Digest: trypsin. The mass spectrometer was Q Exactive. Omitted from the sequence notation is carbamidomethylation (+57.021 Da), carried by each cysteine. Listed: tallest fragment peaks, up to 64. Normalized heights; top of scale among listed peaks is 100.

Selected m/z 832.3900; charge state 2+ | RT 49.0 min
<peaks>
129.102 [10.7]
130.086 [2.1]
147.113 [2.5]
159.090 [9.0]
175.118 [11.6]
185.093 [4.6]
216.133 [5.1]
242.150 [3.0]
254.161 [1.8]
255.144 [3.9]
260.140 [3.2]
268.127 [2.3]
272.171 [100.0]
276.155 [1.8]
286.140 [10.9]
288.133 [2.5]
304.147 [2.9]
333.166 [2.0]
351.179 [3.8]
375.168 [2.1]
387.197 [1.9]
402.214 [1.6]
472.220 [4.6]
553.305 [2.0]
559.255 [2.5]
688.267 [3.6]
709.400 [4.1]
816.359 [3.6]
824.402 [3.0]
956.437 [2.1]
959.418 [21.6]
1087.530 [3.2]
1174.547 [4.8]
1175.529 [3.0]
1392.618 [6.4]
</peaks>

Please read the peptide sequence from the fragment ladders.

Charge 2+ and m/z 832.3900 put the neutral mass of the precursor at 1662.765 Da.

y ladder, starting at 19.018 for water plus a proton, read from the C-terminus:
y1 175.118: +156.100 = R
y2 272.171: +97.053 = P
y3 387.197: +115.026 = D
y(n) 959.418: +572.221 = residues left unassigned
y(n) 1087.530: +128.112 = K
y(n) 1174.547: +87.017 = S
Difference between MH+ and the last y ion: 489.23 = residues left unassigned

b ladder as read from the N-terminus, with a proton (1.007) as the base:
b(n) 304.147: +303.140 = perhaps M(+15.99) + R (order unknown)
b(n) 1392.618: +1088.471 = residues left unassigned
How far from the last b ion to MH+ minus water? 253.14 = perhaps P + R (order unknown)

The complement of y 1174.547 lies 186.09 from b 304.147: W

Reading, N- to C-terminus: [gap 303.140]WSK[gap 572.221]DPR (unresolved stretches are given as masses).

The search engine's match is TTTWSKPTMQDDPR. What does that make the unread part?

Gap 303.140 -> TTT (303.143)
Gap 572.221 -> PTMQD (572.226)
Peptide mass: 1662.767 Da (calculated).

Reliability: 99%
Peak assignments:
| m/z | ion |
|---|---|
| 272.17 | y2 |
| 959.42 | y8 |
| 175.12 | y1 |
| 286.14 | b3-H2O |
| 159.09 | imm. W |
| 1392.62 | b12 |
| 216.13 | SK internal |
| 1174.55 | y10 |
| 185.09 | b2-H2O |
| 472.22 | b4-H2O |
| 255.14 | y2-NH3 |
| 1087.53 | y9 |
| 260.14 | TW-CO internal |
| 304.15 | b3 |
| 288.13 | TW internal |
| 559.26 | b5-H2O |
| 375.17 | TWS internal |
| 387.20 | y3 |
| 254.16 | y2-H2O |
| 276.16 | a3 |
| 402.21 | WSK internal |